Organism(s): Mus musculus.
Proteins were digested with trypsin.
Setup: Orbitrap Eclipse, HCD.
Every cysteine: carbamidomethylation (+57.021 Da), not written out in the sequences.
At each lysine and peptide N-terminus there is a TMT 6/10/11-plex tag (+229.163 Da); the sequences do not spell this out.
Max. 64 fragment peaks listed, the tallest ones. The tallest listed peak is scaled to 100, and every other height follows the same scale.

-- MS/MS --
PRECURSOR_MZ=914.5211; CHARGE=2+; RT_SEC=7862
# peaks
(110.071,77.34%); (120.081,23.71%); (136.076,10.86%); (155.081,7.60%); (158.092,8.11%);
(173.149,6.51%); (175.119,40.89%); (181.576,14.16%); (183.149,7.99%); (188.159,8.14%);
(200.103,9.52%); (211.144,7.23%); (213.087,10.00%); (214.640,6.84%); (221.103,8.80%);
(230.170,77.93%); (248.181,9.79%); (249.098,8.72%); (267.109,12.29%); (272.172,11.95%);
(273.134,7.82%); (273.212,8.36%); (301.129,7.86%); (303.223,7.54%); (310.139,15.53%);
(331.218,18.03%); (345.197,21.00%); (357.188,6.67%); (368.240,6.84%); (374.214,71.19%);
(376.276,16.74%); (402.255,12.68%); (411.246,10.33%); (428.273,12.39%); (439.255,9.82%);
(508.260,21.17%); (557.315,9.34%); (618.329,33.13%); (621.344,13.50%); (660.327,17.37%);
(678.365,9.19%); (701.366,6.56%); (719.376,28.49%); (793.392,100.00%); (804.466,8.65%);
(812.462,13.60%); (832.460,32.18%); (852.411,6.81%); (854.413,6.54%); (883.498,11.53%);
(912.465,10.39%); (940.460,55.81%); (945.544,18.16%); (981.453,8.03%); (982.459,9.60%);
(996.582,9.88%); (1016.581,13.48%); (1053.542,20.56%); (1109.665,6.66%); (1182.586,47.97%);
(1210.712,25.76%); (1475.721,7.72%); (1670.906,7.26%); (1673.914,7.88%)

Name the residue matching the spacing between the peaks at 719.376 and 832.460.
The residue matching the gap of 113.084 is leucine or isoleucine (L/I), residue mass 113.084.

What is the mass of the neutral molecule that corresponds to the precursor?
M = (m/z − 1.00728) × 2 = 1827.028 Da.

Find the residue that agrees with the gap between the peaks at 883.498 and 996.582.
The residue mass of leucine or isoleucine (L/I) is 113.084, which matches the gap of 113.084.

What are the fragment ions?
175.119 y1 +R; 374.214 y4 +AGA; 812.462 y8; 883.498 y9 +A; 996.582 y10 +I; 1109.665 y11 +L; 1210.712 y12 +T; 331.218 b1 +T; 402.255 b2 +A; 618.329 b4 +TD; 719.376 b5 +T; 832.460 b6 +L; 945.544 b7 +I; 1016.581 b8 +A; 158.092 y1-NH3; 357.188 y4-NH3; 701.366 b5-H2O; 303.223 a1; 804.466 a6; 200.103 internal-AGA; 439.255 internal-PLLD; 230.170 intact tag

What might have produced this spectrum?
TATDTLIAPLLDAGAR
Estimated probability: 99%
Other candidates: -
Apparently also in the isolation window: DYLGDFIEHYAQLGPSQPPDLAQAQDEPRR (4+, m/z 914.70): 428.273 y3; 508.260 b2; 557.315 y4; 621.344 b3; 678.365 b4; 793.392 b5; 940.460 b6; 1053.542 b7; 1182.586 b8